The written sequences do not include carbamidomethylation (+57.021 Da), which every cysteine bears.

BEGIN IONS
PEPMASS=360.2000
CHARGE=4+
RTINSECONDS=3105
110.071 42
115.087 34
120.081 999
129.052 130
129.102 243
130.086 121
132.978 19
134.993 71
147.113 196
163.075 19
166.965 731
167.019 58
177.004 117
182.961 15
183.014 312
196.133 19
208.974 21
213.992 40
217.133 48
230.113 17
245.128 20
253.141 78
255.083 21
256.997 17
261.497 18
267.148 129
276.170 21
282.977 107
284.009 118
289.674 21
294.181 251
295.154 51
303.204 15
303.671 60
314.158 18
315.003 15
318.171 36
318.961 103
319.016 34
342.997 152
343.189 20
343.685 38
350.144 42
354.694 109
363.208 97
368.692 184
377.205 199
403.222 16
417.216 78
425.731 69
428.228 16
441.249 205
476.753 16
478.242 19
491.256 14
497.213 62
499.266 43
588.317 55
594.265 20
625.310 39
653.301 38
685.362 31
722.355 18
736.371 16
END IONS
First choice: KKPDHFPFFFK
How sure: good, 90%
PTMs: none
Formula: C74H100N16O14
Theoretical neutral mass: 1436.7605 Da
Precursor mass error: +7.2 ppm
Explained intensity: 50%
Protein match: RNA helicase aquarius (AQR, O60306)
Position in protein: 114-124
Protein's organism: Homo sapiens
Measured neutral mass: 1436.771 Da
Order not fixed by the main ion series: P3-H5
Explained peaks:
- 147.11: y1
- 294.18: y2
- 441.25: y3
- 588.32: y4
- 343.19: y5^2+
- 129.10: b2^2+
- 303.67: b5^2+
- 377.21: b6^2+
- 425.73: b7^2+
- 499.27: b8^2+
- 130.09: y1-17
- 276.17: y2-18
- 736.37: b6-17
- 368.69: b6-17^2+
- 417.22: b7-17^2+
- 217.13: internal FP-28
- 245.13: internal FP
- 350.14: internal PDH
- 478.24: internal KPDH
- 497.21: internal PDHF
- 594.27: internal PDHFP
- 110.07: immonium H
- 120.08: immonium F

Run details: Sample species: Homo sapiens. The peptides come from proteins digested with trypsin. Spectra were acquired by HCD fragmentation.